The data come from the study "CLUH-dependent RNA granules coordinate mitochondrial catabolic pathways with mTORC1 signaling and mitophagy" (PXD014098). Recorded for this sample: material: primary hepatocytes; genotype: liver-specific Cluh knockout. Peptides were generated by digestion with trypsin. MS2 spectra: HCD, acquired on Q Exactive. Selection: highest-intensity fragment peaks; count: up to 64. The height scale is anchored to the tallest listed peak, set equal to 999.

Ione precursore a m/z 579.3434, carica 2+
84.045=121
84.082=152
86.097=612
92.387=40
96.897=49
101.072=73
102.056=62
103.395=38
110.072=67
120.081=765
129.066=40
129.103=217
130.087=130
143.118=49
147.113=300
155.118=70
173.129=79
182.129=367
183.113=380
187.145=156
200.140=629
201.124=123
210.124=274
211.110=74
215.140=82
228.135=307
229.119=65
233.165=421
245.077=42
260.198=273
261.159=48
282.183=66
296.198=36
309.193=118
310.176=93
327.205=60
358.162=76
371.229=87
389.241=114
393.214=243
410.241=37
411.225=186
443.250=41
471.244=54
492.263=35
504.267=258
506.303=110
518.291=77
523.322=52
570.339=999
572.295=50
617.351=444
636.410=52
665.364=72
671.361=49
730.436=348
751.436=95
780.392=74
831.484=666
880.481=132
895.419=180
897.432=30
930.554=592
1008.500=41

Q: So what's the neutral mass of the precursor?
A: The value is 1156.672 Da, the product of (m/z − 1.00728) and 2.

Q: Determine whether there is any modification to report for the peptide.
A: Yes. To be listed: deamidation on N7.

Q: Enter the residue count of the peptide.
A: Residues: 10.

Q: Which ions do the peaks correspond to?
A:
y1 147.11
y2 260.20
y3 389.24
y4 504.27
y5 617.35
y6 730.44
y7 831.48
y8 930.55
b2 228.14
b3 327.21
y1-18 129.10
y1-17 130.09
y3-18 371.23
b2-18 210.12
b2-17 211.11
b3-18 309.19
b3-17 310.18
b4-18 410.24
b4-17 411.23
b5-18 523.32
b6-18 636.41
b7-18 751.44
b8-18 880.48
a1 101.07
a2 200.14
p-18^2 570.34
VT-28 internal 173.13
VT-18 internal 183.11
TL-28 internal 187.15
VT internal 201.12
TL internal 215.14
LN(+0.98) internal 229.12
N(+0.98)E internal 245.08
LN(+0.98)E internal 358.16
TLLN(+0.98) internal 443.25
LLN(+0.98)E internal 471.24
imm. E-18 84.05
imm. K-17 84.08
imm. L/I 86.10
imm. E 102.06

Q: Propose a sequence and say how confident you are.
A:
1. QVVTLLN(+0.98)ELK, 99%

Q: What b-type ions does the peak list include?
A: b2 and b3.

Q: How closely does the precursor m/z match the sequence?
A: Error +1.6 ppm vs. calculated m/z 579.3424.

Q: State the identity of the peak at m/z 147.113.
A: You are looking at y1 at m/z 147.113, which corresponds to the last residue (K), charge 1+.

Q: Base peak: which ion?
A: That's p-18^2 at m/z 570.339, in other words the whole peptide after loss of water.